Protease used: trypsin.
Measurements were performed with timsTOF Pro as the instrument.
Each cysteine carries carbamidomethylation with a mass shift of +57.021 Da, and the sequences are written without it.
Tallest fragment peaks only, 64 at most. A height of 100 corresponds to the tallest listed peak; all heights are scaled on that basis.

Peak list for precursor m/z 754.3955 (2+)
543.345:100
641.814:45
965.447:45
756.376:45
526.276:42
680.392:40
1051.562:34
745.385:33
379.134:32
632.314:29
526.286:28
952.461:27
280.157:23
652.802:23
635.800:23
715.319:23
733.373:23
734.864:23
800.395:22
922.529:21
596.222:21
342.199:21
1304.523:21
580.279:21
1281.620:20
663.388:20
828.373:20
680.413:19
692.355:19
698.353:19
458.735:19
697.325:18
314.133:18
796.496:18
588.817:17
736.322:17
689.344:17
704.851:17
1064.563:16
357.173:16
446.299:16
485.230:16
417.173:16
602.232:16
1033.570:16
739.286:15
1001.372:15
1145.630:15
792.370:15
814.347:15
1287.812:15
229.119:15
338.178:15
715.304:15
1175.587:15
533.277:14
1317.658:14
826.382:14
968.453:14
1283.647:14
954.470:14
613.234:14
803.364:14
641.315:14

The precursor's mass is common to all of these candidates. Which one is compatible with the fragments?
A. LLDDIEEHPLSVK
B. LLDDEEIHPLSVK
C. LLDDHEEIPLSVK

B

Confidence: high
Matched peaks:
m/z 543.345: y5
m/z 965.447: b8
m/z 1051.562: y9
m/z 745.385: precursor-H2O 2+
m/z 632.314: y11-H2O 2+
m/z 526.286: y9 2+
m/z 715.319: b6
m/z 922.529: y8
m/z 342.199: b3
m/z 1281.620: y11
m/z 663.388: y6-NH3
m/z 680.413: y6
m/z 689.344: y12-NH3 2+
m/z 446.299: y4
m/z 1033.570: y9-H2O
m/z 1175.587: b10
m/z 641.315: y11 2+